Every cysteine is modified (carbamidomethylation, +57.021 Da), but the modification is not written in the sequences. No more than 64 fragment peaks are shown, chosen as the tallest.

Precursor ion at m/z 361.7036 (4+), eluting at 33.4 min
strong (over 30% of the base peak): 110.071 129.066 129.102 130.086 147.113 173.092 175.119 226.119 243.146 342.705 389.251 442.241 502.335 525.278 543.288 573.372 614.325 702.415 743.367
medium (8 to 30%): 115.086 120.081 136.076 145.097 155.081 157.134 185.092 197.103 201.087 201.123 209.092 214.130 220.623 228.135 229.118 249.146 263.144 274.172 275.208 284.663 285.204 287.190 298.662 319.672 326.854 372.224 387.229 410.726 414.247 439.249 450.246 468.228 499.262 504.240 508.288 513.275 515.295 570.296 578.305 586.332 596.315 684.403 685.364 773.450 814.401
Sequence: GAGRVETAEAINKK
Confidence: 99%
Modified residues: none | Calculated mass: 1442.7841 Da | Intensity explained: 44% | Cleavages seen: 9 of 13 | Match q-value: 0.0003 | Order taken from the database: G1-A2, G3-E6
Fragment ions: 129.066 [b2], 129.102 [y1-H2O], 130.086 [y1-NH3], 147.113 [y1], 275.208 [y2], 287.190 [y5^2+], 342.705 [y6-H2O^2+], 372.224 [y3-NH3], 387.229 [y7^2+], 389.251 [y3], 439.249 [y12^3+], 442.241 [int. GRVE], 502.335 [y4], 570.296 [b6], 573.372 [y5], 684.403 [y6-H2O], 702.415 [y6], 773.450 [y7]

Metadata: enzyme=trypsin. The peptide ions were fragmented by HCD; the mass spectrometer was Orbitrap Exploris 480.